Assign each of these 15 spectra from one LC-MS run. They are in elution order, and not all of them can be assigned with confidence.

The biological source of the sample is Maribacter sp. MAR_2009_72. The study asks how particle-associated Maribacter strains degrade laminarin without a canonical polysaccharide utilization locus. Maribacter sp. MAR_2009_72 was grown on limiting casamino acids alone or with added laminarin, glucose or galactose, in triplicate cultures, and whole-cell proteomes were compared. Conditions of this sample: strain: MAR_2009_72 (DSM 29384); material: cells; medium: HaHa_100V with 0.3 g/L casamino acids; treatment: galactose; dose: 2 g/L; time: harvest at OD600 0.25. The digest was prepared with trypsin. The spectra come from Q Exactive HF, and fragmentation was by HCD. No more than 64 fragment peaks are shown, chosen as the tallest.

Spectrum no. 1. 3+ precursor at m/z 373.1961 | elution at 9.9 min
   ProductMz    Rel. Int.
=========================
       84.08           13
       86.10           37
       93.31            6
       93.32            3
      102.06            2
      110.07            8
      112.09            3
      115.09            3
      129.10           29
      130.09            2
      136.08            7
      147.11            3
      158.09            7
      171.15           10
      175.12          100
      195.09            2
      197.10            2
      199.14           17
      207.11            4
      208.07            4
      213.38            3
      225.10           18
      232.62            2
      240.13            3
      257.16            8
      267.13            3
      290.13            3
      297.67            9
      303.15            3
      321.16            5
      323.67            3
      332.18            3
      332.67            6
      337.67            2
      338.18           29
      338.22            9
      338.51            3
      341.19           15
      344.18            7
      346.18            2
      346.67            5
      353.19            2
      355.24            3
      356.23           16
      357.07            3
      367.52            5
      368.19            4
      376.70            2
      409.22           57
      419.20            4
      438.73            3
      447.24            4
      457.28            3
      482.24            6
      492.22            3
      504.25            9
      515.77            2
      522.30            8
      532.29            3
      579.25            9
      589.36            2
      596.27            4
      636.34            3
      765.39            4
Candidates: {"SHKENLAYR": "near certain, 99%"}
Calculated monoisotopic mass: 1116.5676 Da
Mass error: -1.0 ppm
Explained intensity: 64%
Bonds covered: 8 of 8
Order not shown by the fragments: none
Assigned peaks:
175.12 y1
338.18 y2
409.22 y3
522.30 y4
636.34 y5
765.39 y6
447.24 y7++
515.77 y8++
344.18 y8+++
225.10 b2
353.19 b3
482.24 b4
596.27 b5
158.09 y1-NH3
321.16 y2-NH3
438.73 y7-NH3++
232.62 b4-H2O++
579.25 b5-NH3
290.13 b5-NH3++
346.18 b6-H2O++
346.67 b6-NH3++
197.10 a2
367.52 precursor-NH3+++
84.08 imm. K-NH3
86.10 imm. L/I
102.06 imm. E
110.07 imm. H
112.09 imm. R-NH3
136.08 imm. Y

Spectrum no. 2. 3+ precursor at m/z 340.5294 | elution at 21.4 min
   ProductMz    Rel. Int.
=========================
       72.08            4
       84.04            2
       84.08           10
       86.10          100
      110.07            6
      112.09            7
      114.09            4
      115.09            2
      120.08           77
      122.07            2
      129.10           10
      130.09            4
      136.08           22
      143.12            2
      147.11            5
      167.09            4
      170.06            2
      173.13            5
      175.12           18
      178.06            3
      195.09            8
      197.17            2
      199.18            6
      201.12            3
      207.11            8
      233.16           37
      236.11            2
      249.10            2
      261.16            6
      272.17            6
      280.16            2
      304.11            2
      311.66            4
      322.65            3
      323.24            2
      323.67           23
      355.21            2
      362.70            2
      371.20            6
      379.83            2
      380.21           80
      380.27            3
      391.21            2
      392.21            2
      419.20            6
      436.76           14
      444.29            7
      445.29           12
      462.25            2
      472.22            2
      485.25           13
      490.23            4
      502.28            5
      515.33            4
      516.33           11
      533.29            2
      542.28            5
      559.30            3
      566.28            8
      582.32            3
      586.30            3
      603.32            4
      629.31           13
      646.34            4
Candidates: {"FIISGGNRR": "near certain, 99%"}
Calculated monoisotopic mass: 1018.5672 Da
Mass error: -0.8 ppm
Explained intensity: 64%
Bonds covered: 5 of 8
Protein: Carboxypeptidase-like regulatory domain-containing protein (CJ263_13075, A0A223V787)
Order not shown by the fragments: G5-R8
Assigned peaks:
175.12 y1
559.30 y5
280.16 y5++
646.34 y6
323.67 y6++
380.21 y7++
436.76 y8++
261.16 b2
542.28 y5-NH3
629.31 y6-NH3
371.20 y7-H2O++
233.16 a2
173.13 int. IS-CO
201.12 int. IS
86.10 imm. L/I
112.09 imm. R-NH3
120.08 imm. F

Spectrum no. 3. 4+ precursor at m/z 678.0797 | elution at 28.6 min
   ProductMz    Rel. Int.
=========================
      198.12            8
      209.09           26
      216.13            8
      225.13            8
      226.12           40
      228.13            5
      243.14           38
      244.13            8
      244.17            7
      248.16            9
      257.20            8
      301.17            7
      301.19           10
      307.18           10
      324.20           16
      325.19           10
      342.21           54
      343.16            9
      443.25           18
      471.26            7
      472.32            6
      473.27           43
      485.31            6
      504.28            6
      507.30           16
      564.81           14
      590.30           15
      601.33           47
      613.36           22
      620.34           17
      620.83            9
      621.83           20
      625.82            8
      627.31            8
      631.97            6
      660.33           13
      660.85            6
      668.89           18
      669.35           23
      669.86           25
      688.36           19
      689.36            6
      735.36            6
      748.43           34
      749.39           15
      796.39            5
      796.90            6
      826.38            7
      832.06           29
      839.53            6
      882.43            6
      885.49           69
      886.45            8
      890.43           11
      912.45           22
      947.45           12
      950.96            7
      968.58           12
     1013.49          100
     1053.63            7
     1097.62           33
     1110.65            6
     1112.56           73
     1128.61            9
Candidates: {"SKGAQEAHEAIRPTDMGNQSPSLER": "very likely, 90%"}
Calculated monoisotopic mass: 2708.2936 Da
Mass error: -1.5 ppm
Explained intensity: 18%
Bonds covered: 9 of 24
Order not shown by the fragments: S1-K2, G3-H8, A10-D15, M16-G17, S22-R25
Assigned peaks:
504.28 y4
601.33 y5
301.17 y5++
688.36 y6
886.45 y16++
950.96 y17++
832.06 y23+++
216.13 b2
796.39 b15++
890.43 b17++
947.45 b18++
631.97 b18+++
244.13 y4-NH3++
912.45 y8-H2O
198.12 b2-H2O
796.90 b15++ isotope
Likely interfering peptide: KKEEQILALGPK (2+, m/z 677.41): y2 244.17, b2 257.20, y3 301.19, y5 485.31, y8 839.53, y9 968.58, b9 1053.63, y10 1097.62, b10 1110.65

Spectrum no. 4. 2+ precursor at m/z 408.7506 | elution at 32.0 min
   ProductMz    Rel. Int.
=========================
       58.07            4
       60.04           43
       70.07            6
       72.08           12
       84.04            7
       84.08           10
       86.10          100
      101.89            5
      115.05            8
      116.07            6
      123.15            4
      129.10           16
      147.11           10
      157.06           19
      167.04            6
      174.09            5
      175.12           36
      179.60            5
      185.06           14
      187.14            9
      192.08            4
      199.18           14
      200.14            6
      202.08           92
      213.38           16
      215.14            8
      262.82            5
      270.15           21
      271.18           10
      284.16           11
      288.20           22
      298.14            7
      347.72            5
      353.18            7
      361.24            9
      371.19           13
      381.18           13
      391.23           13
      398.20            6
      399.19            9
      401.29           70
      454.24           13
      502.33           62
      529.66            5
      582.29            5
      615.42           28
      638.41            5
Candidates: {"SNLTIIR": "toss-up, 50%", "SNITILR": "toss-up, 50%"}
I/L variants: identical fragment masses.
Assigned peaks (best match):
175.12 y1
288.20 y2
401.29 y3
502.33 y4
615.42 y5
202.08 b2
271.18 y2-NH3
185.06 b2-NH3
298.14 b3-NH3
398.20 b4-H2O
399.19 b4-NH3
60.04 a1
174.09 a2
187.14 int. LT-CO
215.14 int. LT
86.10 imm. L/I

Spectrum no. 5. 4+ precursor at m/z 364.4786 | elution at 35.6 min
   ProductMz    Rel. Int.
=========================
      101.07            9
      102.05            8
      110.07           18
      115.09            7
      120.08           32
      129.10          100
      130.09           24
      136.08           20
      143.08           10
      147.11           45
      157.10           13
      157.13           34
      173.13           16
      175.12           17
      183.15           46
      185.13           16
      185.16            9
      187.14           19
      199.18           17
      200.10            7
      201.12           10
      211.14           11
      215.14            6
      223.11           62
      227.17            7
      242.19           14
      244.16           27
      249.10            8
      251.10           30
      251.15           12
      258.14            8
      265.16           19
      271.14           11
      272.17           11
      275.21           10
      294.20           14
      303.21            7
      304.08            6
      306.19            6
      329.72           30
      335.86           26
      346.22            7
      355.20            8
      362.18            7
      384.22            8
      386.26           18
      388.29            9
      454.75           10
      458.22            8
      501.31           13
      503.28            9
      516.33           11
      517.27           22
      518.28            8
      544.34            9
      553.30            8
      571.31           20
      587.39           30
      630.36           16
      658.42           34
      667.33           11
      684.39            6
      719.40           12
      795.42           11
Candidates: {"LKEEALLAAQLKK": "near certain, 99%"}
Calculated monoisotopic mass: 1453.8868 Da
Mass error: -1.0 ppm
Explained intensity: 37%
Bonds covered: 8 of 12
Order not shown by the fragments: L1-K2, E3-A5, A9-Q10
Assigned peaks:
147.11 y1
275.21 y2
388.29 y3
587.39 y5
294.20 y5++
658.42 y6
329.72 y6++
386.26 y7++
242.19 b2
571.31 b5
684.39 b6
129.10 y1-H2O
130.09 y1-NH3
553.30 b5-H2O
271.14 int. AAQ
384.22 int. LAAQ
458.22 int. KEEA
101.07 imm. Q
102.05 imm. E

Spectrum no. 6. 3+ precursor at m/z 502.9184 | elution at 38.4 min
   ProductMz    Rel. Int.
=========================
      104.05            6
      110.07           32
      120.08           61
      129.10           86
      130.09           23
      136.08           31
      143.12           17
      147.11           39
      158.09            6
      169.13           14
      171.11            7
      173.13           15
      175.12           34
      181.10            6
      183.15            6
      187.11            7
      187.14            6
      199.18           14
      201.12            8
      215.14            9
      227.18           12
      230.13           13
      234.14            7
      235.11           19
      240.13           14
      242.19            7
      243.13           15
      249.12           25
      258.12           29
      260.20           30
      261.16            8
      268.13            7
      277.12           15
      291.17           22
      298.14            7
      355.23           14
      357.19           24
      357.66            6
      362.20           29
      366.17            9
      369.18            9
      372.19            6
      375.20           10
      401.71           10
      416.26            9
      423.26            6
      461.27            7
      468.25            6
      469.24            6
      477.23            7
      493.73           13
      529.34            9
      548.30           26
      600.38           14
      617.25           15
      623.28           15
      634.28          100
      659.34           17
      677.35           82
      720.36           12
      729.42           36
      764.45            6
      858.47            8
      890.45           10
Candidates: {"DFKENPVESVAGSK": "near certain, 99%"}
Calculated monoisotopic mass: 1505.7362 Da
Mass error: -1.9 ppm
Explained intensity: 48%
Bonds covered: 9 of 13
Order not shown by the fragments: D1-N5
Assigned peaks:
147.11 y1
234.14 y2
291.17 y3
362.20 y4
461.27 y5
548.30 y6
677.35 y7
634.28 b5
366.17 b6++
129.10 y1-H2O
130.09 y1-NH3
659.34 y7-H2O
617.25 b5-NH3
357.66 b6-NH3++
235.11 a2
372.19 int. KEN
469.24 int. KENP
120.08 imm. F

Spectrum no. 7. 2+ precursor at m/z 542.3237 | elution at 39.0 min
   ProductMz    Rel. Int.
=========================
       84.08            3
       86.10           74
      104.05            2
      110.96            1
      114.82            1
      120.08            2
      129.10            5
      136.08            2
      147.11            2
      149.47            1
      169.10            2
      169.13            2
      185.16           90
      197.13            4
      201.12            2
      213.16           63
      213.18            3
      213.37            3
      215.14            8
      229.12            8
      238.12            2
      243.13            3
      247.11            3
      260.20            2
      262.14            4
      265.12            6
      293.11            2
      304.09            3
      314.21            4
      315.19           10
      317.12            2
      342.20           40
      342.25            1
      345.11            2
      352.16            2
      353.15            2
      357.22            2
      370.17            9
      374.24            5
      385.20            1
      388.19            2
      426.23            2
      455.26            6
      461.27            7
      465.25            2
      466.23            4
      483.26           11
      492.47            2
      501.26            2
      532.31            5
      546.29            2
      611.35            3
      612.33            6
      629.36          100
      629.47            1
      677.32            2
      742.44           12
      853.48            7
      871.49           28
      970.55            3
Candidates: {"IVEIPASNLK": "near certain, 99%"}
Calculated monoisotopic mass: 1082.6336 Da
Mass error: -0.7 ppm
Explained intensity: 87%
Bonds covered: 9 of 9
Order not shown by the fragments: none
Assigned peaks:
147.11 y1
260.20 y2
374.24 y3
461.27 y4
532.31 y5
629.36 y6
315.19 y6++
742.44 y7
871.49 y8
970.55 y9
213.16 b2
342.20 b3
129.10 y1-H2O
357.22 y3-NH3
611.35 y6-H2O
612.33 y6-NH3
853.48 y8-H2O
185.16 a2
314.21 a3
169.10 int. PA
201.12 int. VE-CO
215.14 int. EI-CO
229.12 int. VE
243.13 int. EI
370.17 int. PASN
483.26 int. PASNL
84.08 imm. K-NH3
86.10 imm. L/I

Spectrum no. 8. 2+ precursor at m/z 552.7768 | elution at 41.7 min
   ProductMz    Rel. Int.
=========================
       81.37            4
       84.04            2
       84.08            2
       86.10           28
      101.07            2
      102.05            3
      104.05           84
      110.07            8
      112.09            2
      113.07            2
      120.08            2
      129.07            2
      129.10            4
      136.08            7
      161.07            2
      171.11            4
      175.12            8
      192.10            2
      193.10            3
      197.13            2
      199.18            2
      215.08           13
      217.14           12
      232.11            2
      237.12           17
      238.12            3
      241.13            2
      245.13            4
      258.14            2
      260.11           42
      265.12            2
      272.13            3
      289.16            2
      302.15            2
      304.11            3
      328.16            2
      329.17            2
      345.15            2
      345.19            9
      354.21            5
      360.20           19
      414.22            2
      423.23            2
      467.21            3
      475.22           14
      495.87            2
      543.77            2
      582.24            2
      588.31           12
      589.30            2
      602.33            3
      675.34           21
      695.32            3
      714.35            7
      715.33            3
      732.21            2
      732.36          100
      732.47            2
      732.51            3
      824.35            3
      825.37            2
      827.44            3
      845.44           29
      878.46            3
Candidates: {"AGMLGSLDANR": "near certain, 99%"}
Calculated monoisotopic mass: 1103.5393 Da
Mass error: -0.3 ppm
Explained intensity: 76%
Bonds covered: 9 of 10
Protein: Xylose isomerase (xylA, A0A223V8V6)
Order not shown by the fragments: A1-G2
Assigned peaks:
175.12 y1
289.16 y2
360.20 y3
475.22 y4
588.31 y5
675.34 y6
732.36 y7
845.44 y8
423.23 y8++
129.07 b2
260.11 b3
272.13 y2-NH3
329.17 y6-H2O++
714.35 y7-H2O
715.33 y7-NH3
827.44 y8-H2O
414.22 y8-H2O++
101.07 a2
232.11 a3
543.77 precursor-H2O++
171.11 int. LG
217.14 int. ML-CO
245.13 int. ML
258.14 int. LGS
302.15 int. GML
86.10 imm. L/I
104.05 imm. M
112.09 imm. R-NH3

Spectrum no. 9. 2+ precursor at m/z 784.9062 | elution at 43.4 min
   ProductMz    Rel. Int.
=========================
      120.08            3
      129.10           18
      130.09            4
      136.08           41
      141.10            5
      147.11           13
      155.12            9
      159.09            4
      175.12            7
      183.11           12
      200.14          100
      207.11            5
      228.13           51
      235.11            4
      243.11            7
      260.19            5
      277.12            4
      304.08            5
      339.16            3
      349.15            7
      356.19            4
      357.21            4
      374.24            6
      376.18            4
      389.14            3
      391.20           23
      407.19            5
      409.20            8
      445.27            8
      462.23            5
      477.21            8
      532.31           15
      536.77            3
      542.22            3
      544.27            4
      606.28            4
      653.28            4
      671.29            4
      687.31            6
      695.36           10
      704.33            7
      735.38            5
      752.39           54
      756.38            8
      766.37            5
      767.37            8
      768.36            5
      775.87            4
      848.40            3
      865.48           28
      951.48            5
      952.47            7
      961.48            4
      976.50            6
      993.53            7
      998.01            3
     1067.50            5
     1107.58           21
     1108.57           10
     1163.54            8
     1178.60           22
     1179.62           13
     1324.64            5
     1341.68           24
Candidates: {"NIYANQIGYSANLK": "near certain, 99%"}
Calculated monoisotopic mass: 1567.7995 Da
Mass error: -1.0 ppm
Explained intensity: 74%
Bonds covered: 12 of 13
Order not shown by the fragments: N1-I2
Assigned peaks:
147.11 y1
260.19 y2
374.24 y3
445.27 y4
532.31 y5
695.36 y6
752.39 y7
865.48 y8
993.53 y9
1107.58 y10
1178.60 y11
1341.68 y12
228.13 b2
391.20 b3
462.23 b4
704.33 b6
129.10 y1-H2O
130.09 y1-NH3
357.21 y3-NH3
735.38 y7-NH3
976.50 y9-NH3
1324.64 y12-NH3
687.31 b6-NH3
200.14 a2
207.11 int. YA-CO
235.11 int. YA
243.11 int. NQ
349.15 int. YAN
356.19 int. NQI
477.21 int. YANQ
136.08 imm. Y

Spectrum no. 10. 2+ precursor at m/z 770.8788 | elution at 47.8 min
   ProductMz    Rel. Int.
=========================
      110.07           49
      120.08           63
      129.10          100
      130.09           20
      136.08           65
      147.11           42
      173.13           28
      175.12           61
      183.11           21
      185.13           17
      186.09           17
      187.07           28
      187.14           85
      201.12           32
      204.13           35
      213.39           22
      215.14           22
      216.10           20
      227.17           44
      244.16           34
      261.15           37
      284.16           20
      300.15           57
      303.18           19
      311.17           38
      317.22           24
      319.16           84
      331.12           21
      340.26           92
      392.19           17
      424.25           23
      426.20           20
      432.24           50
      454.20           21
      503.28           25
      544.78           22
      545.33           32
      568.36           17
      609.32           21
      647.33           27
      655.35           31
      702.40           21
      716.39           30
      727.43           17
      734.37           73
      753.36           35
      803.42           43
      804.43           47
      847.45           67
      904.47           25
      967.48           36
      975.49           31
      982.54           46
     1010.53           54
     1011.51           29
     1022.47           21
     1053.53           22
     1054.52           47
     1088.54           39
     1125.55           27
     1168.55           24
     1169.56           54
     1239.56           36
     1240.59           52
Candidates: {"ISTNDYLSGSLENK": "near certain, 99%"}
Calculated monoisotopic mass: 1539.7417 Da
Mass error: +0.9 ppm
Explained intensity: 29%
Bonds covered: 10 of 13
Order not shown by the fragments: I1-S2, G9-S10, L11-E12
Assigned peaks:
147.11 y1
261.15 y2
503.28 y4
647.33 y6
734.37 y7
847.45 y8
1010.53 y9
1125.55 y10
1239.56 y11
201.12 b2
129.10 y1-H2O
130.09 y1-NH3
183.11 b2-H2O
284.16 b3-H2O
173.13 a2
331.12 int. TND
136.08 imm. Y

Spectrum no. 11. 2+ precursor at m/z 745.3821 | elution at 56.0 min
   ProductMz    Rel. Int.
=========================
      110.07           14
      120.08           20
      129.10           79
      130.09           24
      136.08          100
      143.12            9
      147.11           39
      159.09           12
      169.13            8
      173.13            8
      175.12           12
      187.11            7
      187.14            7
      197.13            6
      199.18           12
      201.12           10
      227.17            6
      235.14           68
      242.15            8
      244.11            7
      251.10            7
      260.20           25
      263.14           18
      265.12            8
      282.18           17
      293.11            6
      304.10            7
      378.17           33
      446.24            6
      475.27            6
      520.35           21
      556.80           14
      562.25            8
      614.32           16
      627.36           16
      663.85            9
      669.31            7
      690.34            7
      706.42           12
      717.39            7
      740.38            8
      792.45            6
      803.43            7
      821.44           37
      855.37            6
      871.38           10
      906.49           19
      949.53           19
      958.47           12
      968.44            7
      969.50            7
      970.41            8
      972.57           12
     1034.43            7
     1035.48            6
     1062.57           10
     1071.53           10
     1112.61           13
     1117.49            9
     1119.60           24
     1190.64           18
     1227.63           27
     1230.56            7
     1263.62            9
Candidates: {"YVDYKDADFLLK": "near certain, 99%"}
Calculated monoisotopic mass: 1488.7500 Da
Mass error: -0.3 ppm
Explained intensity: 63%
Bonds covered: 10 of 11
Protein: Small ribosomal subunit protein bS18 (rpsR, A0A1H4T8P2)
Order not shown by the fragments: A7-D8
Assigned peaks:
147.11 y1
260.20 y2
520.35 y4
706.42 y6
821.44 y7
949.53 y8
475.27 y8++
1112.61 y9
556.80 y9++
1227.63 y10
614.32 y10++
663.85 y11++
263.14 b2
378.17 b3
970.41 b8
1117.49 b9
1230.56 b10
129.10 y1-H2O
130.09 y1-NH3
803.43 y7-H2O
235.14 a2
199.18 int. LL-CO
227.17 int. LL
120.08 imm. F
136.08 imm. Y

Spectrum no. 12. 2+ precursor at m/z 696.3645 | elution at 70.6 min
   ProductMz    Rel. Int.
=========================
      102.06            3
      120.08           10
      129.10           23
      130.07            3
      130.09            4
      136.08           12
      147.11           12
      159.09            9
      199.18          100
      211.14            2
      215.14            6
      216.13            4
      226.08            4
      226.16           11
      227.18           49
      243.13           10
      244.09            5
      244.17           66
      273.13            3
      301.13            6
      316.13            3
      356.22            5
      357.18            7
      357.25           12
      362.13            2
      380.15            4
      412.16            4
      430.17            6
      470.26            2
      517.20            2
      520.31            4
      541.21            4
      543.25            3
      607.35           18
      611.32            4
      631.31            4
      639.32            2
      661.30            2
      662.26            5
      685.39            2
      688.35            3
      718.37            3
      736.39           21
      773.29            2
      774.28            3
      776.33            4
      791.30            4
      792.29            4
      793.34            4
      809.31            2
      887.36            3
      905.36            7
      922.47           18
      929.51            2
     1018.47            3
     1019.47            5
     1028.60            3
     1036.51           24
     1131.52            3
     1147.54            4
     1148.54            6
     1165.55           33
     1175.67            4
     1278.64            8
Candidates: {"ILENWESYLPK": "near certain, 99%"}
Calculated monoisotopic mass: 1390.7133 Da
Mass error: +0.8 ppm
Explained intensity: 86%
Bonds covered: 10 of 10
Order not shown by the fragments: none
Assigned peaks:
147.11 y1
244.17 y2
357.25 y3
520.31 y4
607.35 y5
736.39 y6
922.47 y7
1036.51 y8
1165.55 y9
1278.64 y10
227.18 b2
356.22 b3
470.26 b4
129.10 y1-H2O
130.09 y1-NH3
226.16 y2-H2O
718.37 y6-H2O
1019.47 y8-NH3
1147.54 y9-H2O
1148.54 y9-NH3
631.31 y10-NH3++
639.32 b5-NH3
199.18 a2
211.14 int. LP
215.14 int. LE-CO
226.08 int. EN-H2O
243.13 int. LE
244.09 int. EN
273.13 int. NW-CO
301.13 int. NW
316.13 int. WE
357.18 int. LEN
362.13 int. ESY-H2O
380.15 int. ESY
412.16 int. ENW-H2O
430.17 int. ENW
517.20 int. NWES
543.25 int. LENW
102.06 imm. E
136.08 imm. Y
159.09 imm. W

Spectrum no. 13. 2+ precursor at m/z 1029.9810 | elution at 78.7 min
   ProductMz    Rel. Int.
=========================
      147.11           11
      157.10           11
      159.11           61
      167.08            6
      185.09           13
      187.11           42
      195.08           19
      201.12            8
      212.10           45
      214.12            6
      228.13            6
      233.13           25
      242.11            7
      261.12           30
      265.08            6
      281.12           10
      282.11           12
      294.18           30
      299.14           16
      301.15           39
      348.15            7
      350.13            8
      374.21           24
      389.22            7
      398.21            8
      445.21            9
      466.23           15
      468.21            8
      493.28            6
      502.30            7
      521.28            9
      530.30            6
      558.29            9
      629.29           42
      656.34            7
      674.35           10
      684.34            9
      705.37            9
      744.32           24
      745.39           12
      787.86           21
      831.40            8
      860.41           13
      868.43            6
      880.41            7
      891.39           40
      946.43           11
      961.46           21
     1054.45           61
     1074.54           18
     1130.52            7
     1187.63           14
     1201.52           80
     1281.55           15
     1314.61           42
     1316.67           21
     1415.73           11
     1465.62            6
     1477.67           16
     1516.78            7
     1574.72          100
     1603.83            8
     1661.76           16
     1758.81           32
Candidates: {"SVNPSPYLFYFDYGDFK": "near certain, 99%"}
Calculated monoisotopic mass: 2057.9411 Da
Mass error: +3.1 ppm
Explained intensity: 75%
Bonds covered: 14 of 16
Protein: Anthranilate synthase component 1 (SAMN05192540_0209, A0A1H4J8G3)
Order not shown by the fragments: S1-V2, G14-D15
Assigned peaks:
147.11 y1
294.18 y2
466.23 y4
629.29 y5
744.32 y6
891.39 y7
1054.45 y8
1201.52 y9
1314.61 y10
1477.67 y11
1574.72 y12
787.86 y12++
1661.76 y13
1758.81 y14
187.11 b2
301.15 b3
398.21 b4
468.21 b5-NH3
159.11 a2
157.10 int. PS-CO
167.08 int. PS-H2O
185.09 int. PS
212.10 int. NP
214.12 int. VN
233.13 int. PY-CO
261.12 int. PY
281.12 int. NPS-H2O
299.14 int. NPS
348.15 int. SPY
374.21 int. PYL
445.21 int. PSPY
521.28 int. PYLF
684.34 int. PYLFY

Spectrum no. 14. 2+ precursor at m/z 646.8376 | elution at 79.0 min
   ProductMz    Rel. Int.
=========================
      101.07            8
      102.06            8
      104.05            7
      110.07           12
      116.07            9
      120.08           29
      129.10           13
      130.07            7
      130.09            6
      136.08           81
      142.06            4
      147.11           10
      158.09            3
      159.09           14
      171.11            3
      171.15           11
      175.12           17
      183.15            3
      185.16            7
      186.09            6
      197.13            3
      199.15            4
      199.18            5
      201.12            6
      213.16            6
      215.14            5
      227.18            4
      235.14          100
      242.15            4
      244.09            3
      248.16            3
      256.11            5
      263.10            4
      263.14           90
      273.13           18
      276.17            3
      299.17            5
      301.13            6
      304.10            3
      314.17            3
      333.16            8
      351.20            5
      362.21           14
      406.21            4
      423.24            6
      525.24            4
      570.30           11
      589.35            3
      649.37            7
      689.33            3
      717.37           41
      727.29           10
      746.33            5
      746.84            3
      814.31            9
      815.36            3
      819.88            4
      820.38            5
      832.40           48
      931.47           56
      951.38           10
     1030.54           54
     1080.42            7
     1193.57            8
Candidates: {"VYVVDFFFTR": "near certain, 99%"}
Calculated monoisotopic mass: 1291.6601 Da
Mass error: +0.4 ppm
Explained intensity: 67%
Bonds covered: 8 of 9
Order not shown by the fragments: V1-Y2
Assigned peaks:
175.12 y1
276.17 y2
423.24 y3
570.30 y4
717.37 y5
832.40 y6
931.47 y7
1030.54 y8
263.14 b2
362.21 b3
158.09 y1-NH3
406.21 y3-NH3
235.14 a2
171.15 int. VV-CO
199.15 int. VV
263.10 int. DF
314.17 int. VVD
120.08 imm. F
136.08 imm. Y

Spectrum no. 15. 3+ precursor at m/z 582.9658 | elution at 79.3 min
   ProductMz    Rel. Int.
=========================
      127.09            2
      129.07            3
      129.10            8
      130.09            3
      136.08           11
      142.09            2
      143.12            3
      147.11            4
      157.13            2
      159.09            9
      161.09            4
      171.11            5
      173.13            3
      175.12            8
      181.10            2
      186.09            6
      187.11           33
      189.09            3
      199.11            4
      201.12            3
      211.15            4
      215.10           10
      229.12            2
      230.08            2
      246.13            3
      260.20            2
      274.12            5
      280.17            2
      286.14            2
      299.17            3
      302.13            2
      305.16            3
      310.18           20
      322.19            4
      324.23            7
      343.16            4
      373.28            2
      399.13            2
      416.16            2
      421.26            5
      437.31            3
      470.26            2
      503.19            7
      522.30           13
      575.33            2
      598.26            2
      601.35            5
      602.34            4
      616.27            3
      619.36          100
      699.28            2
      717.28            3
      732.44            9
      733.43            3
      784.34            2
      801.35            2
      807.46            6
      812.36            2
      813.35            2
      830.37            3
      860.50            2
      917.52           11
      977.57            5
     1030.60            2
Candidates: {"DVSWNDLGQIPTVFR": "near certain, 99%"}
Calculated monoisotopic mass: 1745.8737 Da
Mass error: +1.1 ppm
Explained intensity: 76%
Bonds covered: 11 of 14
Order not shown by the fragments: D1-V2, W4-D6
Assigned peaks:
175.12 y1
322.19 y2
421.26 y3
522.30 y4
619.36 y5
310.18 y5++
732.44 y6
860.50 y7
917.52 y8
1030.60 y9
215.10 b2
302.13 b3
717.28 b6
830.37 b7
305.16 y2-NH3
601.35 y5-H2O
699.28 b6-H2O
812.36 b7-H2O
187.11 a2
143.12 int. LG-CO
171.11 int. LG
173.13 int. TV-CO
181.10 int. PT-H2O
186.09 int. GQ
199.11 int. PT
201.12 int. TV
211.15 int. IP
229.12 int. DL
230.08 int. ND
274.12 int. SW
286.14 int. DLG
299.17 int. LGQ
343.16 int. NDL
416.16 int. WND
503.19 int. SWND
159.09 imm. W